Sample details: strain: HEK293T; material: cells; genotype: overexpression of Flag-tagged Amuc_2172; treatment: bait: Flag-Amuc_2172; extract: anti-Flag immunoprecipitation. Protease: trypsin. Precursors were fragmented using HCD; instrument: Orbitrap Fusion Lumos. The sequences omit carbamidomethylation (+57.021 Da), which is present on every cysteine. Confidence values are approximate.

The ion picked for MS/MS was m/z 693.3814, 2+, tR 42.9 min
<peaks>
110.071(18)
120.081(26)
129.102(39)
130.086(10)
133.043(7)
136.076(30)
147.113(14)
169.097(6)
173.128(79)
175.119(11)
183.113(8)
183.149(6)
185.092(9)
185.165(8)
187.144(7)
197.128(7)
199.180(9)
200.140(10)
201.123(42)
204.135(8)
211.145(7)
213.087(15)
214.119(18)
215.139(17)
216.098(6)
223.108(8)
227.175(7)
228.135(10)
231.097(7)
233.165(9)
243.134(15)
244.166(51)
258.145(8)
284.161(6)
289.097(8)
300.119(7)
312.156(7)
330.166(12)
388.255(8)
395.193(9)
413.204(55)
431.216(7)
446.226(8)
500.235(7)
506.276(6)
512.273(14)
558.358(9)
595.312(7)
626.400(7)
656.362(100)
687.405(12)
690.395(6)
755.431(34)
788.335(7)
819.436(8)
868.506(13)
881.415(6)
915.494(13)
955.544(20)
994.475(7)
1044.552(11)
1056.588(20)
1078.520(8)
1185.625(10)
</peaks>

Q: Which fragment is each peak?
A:
  129.102 y1-H2O
  130.086 y1-NH3
  147.113 y1
  173.128 a2
  183.113 b2-H2O
  183.149 internal PL-CO
  185.092 internal DP-CO
  197.128 internal VP
  201.123 b2
  211.145 internal PL
  213.087 internal DP
  215.139 internal LE-CO
  231.097 internal ET
  243.134 internal LE
  244.166 y2
  300.119 internal SDP
  312.156 b3-H2O
  330.166 b3
  413.204 b4-H2O
  431.216 b4
  446.226 y4
  500.235 b5-H2O
  656.362 y6
  755.431 y7
  868.506 y8
  955.544 y9
  1056.588 y10
  1185.625 y11

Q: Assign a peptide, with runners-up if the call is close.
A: SLETSLVPLSDPK (confidence 99%)